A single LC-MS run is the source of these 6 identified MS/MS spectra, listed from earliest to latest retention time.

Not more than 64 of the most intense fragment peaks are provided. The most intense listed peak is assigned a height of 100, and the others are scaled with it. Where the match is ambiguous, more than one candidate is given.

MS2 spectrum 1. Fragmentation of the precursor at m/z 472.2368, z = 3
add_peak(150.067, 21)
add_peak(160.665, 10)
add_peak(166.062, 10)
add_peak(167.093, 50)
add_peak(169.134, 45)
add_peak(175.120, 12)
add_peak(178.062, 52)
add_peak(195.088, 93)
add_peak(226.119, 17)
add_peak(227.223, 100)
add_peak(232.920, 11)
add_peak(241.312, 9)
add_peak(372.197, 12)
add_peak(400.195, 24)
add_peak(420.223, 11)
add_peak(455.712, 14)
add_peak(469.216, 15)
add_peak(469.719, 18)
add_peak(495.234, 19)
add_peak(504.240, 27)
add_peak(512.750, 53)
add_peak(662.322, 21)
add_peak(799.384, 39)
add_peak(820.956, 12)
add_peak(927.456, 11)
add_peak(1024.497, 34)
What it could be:
1. GHPVPQHNQGSTR [99%]
Mods: none
Formula: C58H91N23O19
Theoretical neutral mass: 1413.6862 Da
Intensity explained: 53%
Backbone bonds with an ion: 6 of 12
Measured neutral mass: 1413.689 Da
Ions assigned: y_1 (175.120), y_4 (420.223), y_6 (662.322), y_7 (799.384), y_7++ (400.195), y_9 (1024.497), y_9++ (512.750), b_2 (195.088), y_8-NH3++ (455.712), y_9-NH3++ (504.240), a_2 (167.093), int(PQ) (226.119)

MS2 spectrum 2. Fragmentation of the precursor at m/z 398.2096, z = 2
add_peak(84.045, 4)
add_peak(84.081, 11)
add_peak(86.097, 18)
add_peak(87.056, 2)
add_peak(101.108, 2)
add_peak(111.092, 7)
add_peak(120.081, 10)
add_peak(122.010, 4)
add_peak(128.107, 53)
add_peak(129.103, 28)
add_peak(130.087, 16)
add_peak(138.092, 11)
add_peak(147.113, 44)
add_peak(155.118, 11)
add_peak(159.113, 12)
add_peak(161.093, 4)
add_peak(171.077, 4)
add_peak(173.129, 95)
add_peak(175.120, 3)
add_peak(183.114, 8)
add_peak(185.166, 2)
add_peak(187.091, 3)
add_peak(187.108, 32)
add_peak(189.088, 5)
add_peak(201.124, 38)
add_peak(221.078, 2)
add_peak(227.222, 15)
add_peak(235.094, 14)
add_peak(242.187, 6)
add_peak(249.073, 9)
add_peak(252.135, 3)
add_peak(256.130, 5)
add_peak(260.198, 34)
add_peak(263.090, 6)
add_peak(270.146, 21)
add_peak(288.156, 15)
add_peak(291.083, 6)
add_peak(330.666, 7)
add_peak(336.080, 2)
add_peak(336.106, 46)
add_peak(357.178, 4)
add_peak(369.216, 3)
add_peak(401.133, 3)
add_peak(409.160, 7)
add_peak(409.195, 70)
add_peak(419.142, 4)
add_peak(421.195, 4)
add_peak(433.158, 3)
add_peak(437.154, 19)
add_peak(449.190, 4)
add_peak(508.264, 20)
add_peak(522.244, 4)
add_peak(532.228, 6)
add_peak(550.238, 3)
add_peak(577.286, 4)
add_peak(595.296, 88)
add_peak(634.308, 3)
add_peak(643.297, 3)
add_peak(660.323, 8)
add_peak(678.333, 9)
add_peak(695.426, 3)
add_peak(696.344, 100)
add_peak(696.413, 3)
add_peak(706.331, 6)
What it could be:
1. VTSVC[+45.9877]LK [90%]
Measured neutral mass: 794.405 Da
Ions assigned: y_1 (147.113), y_2 (260.198), y_3 (409.195), y_4 (508.264), y_5 (595.296), y_6 (696.344), b_2 (201.124), b_3 (288.156), y_1-H2O (129.103), y_1-NH3 (130.087), y_2-H2O (242.187), y_5-H2O (577.286), y_6-H2O (678.333), b_2-H2O (183.114), b_3-H2O (270.146), b_4-H2O (369.216), a_2 (173.129), int(SV-CO) (159.113), int(TS-CO) (161.093), int(TS-H2O) (171.077), int(SV) (187.108), int(TS) (189.088), int(VC[+45.9877]-CO) (221.078), int(C[+45.9877]L-CO) (235.094), int(VC[+45.9877]) (249.073), int(C[+45.9877]L) (263.090), int(SVC[+45.9877]) (336.106), int(TSVC[+45.9877]) (437.154), int(SVC[+45.9877]L) (449.190), K-NH3 immonium (84.081), L/I immonium (86.097), K immonium (101.108)

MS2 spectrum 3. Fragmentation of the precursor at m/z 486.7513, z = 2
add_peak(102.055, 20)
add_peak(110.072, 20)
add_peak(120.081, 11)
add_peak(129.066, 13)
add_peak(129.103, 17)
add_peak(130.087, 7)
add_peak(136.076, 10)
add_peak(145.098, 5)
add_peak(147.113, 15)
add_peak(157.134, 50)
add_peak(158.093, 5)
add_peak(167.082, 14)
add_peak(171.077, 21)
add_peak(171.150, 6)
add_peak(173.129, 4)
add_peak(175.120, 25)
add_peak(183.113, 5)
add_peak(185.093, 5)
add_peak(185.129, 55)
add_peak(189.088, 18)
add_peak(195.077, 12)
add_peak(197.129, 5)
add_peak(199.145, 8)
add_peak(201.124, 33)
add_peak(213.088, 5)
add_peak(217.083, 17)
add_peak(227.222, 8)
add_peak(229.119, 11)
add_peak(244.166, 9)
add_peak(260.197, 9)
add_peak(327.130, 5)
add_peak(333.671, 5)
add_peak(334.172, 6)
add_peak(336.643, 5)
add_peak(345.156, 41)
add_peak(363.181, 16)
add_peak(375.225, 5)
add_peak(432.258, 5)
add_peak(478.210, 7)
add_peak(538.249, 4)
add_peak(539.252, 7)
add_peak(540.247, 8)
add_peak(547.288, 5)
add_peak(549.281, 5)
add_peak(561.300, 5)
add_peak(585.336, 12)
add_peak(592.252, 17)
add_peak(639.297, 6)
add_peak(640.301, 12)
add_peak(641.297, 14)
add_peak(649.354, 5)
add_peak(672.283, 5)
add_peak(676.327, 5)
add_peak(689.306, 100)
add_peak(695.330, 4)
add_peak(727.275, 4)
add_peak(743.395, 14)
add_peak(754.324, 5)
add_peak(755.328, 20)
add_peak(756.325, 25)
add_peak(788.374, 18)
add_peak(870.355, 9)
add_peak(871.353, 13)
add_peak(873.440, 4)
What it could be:
1. AIVPNDMGR [99%]
Mods: none
Formula: C40H69N13O13S
Theoretical neutral mass: 971.4859 Da
Intensity explained: 40%
Backbone bonds with an ion: 6 of 8
Measured neutral mass: 971.488 Da
Ions assigned: y_1 (175.120), y_3 (363.181), y_4 (478.210), y_5 (592.252), y_6 (689.306), y_6++ (345.156), y_7 (788.374), b_2 (185.129), y_1-NH3 (158.093), y_6-NH3 (672.283), y_6-NH3++ (336.643), a_2 (157.134), int(PND) (327.130)

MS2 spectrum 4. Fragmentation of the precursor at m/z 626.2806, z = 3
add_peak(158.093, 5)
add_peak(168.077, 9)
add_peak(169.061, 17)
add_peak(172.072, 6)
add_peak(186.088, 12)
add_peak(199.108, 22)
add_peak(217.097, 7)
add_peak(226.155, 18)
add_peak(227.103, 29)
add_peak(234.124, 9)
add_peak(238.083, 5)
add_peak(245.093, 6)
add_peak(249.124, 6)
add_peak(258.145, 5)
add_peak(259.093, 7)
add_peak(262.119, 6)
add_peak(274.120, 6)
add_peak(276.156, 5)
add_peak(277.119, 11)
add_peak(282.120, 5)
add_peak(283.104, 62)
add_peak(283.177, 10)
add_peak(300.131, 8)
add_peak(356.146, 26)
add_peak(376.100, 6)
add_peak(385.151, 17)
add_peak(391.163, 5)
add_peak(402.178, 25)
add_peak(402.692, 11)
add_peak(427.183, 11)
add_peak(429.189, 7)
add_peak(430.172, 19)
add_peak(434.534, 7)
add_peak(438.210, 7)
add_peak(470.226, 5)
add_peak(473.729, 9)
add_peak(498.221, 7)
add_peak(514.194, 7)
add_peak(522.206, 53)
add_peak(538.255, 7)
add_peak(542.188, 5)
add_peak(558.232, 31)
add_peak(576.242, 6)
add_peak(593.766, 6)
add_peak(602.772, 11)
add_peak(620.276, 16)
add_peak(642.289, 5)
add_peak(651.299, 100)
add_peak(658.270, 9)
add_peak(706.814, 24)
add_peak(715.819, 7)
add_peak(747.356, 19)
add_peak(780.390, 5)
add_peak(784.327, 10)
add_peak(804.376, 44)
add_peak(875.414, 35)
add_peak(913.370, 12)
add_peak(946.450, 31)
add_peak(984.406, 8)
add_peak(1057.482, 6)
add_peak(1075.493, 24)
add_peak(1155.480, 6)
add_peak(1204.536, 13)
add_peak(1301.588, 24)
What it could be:
1. QGNFEPEEAAGPKPC[+45.9877]EK [90%]
Measured neutral mass: 1875.820 Da
Ions assigned: y_2 (276.156), y_4 (522.206), y_6 (747.356), y_7 (804.376), y_7++ (402.692), y_8 (875.414), y_8++ (438.210), y_9 (946.450), y_9++ (473.729), y_10 (1075.493), y_10++ (538.255), y_11 (1204.536), y_11++ (602.772), y_12 (1301.588), y_12++ (651.299), y_13++ (715.819), b_2 (186.088), b_3 (300.131), b_5 (576.242), y_2-H2O (258.145), y_10-H2O (1057.482), y_11-H2O++ (593.766), y_12-H2O++ (642.289), y_13-H2O++ (706.814), b_2-H2O (168.077), b_2-NH3 (169.061), b_3-H2O (282.120), b_3-NH3 (283.104), b_4-H2O (429.189), b_4-NH3 (430.172), b_5-H2O (558.232), b_7-H2O (784.327), b_8-H2O (913.370), b_9-H2O (984.406), a_2 (158.093), parent-H2O+++ (620.276), int(GN) (172.072), int(EP-CO) (199.108), int(PK) (226.155), int(EP) (227.103), int(NF-CO) (234.124), int(FE-CO) (249.124), int(EE) (259.093), int(NF) (262.119), int(FE) (277.119), int(GPK) (283.177), int(EPE) (356.146), int(PC[+45.9877]E) (376.100), int(NFE) (391.163), int(PEEA) (427.183), int(PEEAA) (498.221)

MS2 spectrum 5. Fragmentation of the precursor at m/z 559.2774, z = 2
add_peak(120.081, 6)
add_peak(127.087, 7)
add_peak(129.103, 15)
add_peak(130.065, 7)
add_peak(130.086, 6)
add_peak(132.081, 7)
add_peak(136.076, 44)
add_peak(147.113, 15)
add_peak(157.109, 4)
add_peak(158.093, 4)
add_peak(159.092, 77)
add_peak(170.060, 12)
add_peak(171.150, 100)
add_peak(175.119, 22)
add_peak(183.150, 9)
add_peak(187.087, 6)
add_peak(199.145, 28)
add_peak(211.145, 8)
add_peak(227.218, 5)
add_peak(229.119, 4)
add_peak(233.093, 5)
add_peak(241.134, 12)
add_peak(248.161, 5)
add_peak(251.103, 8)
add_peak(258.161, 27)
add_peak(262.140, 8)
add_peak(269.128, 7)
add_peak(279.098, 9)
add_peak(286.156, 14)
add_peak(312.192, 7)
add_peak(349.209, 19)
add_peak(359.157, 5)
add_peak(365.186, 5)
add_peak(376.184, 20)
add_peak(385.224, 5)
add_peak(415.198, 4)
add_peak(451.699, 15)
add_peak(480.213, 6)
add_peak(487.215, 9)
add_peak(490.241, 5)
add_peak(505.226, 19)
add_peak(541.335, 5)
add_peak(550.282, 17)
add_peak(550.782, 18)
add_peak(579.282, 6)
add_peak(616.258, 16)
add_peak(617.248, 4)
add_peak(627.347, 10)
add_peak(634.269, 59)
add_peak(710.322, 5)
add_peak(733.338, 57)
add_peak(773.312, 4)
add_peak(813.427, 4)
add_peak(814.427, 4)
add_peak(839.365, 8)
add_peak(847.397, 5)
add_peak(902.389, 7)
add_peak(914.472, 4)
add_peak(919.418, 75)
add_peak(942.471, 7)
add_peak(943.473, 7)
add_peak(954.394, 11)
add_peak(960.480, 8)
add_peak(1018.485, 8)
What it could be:
1. VVWVEENDK [90%]
Mods: none
Formula: C50H76N12O17
Theoretical neutral mass: 1116.5451 Da
Intensity explained: 63%
Backbone bonds with an ion: 8 of 8
Measured neutral mass: 1116.540 Da
Ions assigned: y_1 (147.113), y_2 (262.140), y_3 (376.184), y_4 (505.226), y_5 (634.269), y_6 (733.338), y_7 (919.418), y_8 (1018.485), b_2 (199.145), b_3 (385.224), y_1-H2O (129.103), y_1-NH3 (130.086), y_3-NH3 (359.157), y_4-H2O (487.215), y_5-H2O (616.258), y_5-NH3 (617.248), y_7-NH3 (902.389), y_7-NH3++ (451.699), a_2 (171.150), int(VE) (229.119), int(VW-CO) (258.161), int(VW) (286.156), int(WVE) (415.198), W immonium (159.092)

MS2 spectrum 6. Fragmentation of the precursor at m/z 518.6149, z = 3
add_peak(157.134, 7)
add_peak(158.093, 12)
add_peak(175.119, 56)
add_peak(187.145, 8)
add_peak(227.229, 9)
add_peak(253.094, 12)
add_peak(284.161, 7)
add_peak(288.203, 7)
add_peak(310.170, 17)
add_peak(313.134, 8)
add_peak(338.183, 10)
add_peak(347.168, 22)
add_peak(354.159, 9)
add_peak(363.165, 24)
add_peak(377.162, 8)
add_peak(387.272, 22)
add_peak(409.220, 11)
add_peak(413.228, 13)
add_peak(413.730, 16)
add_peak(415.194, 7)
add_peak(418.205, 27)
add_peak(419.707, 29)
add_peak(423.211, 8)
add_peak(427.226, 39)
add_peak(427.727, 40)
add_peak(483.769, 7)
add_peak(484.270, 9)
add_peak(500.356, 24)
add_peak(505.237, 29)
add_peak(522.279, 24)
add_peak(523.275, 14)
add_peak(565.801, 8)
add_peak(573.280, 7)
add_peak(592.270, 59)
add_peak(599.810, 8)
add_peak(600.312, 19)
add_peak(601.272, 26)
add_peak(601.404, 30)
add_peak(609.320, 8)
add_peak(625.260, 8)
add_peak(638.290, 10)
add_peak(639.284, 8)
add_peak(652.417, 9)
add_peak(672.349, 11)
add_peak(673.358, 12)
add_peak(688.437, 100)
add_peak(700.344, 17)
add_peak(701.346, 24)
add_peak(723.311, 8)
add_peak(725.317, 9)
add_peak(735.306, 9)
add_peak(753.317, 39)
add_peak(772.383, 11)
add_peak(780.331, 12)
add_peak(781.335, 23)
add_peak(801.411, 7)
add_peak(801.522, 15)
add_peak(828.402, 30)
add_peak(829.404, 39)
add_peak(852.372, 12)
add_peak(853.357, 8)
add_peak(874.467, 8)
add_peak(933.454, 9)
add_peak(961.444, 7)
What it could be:
1. HDKEDGAISTLVIR [99%]
Mods: none
Formula: C66H112N20O23
Theoretical neutral mass: 1552.8209 Da
Intensity explained: 31%
Backbone bonds with an ion: 9 of 13
Measured neutral mass: 1552.823 Da
Ions assigned: y_1 (175.119), y_2 (288.203), y_3 (387.272), y_4 (500.356), y_5 (601.404), y_6 (688.437), y_7 (801.522), b_2 (253.094), b_5 (625.260), b_5++ (313.134), b_7 (753.317), b_7++ (377.162), y_1-NH3 (158.093), b_7-H2O (735.306)
Probable second peptide in the scan: RHEVPPHIYSITDNAYR (4+, m/z 517.77): y_2 (338.183), y_3 (409.220), b_3 (423.211), b_4 (522.279), y_5 (638.290)

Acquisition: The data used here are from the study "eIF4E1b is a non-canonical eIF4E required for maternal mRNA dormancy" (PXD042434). Taxonomy: Danio rerio. The proteins underwent trypsin digestion. Fragmentation: HCD.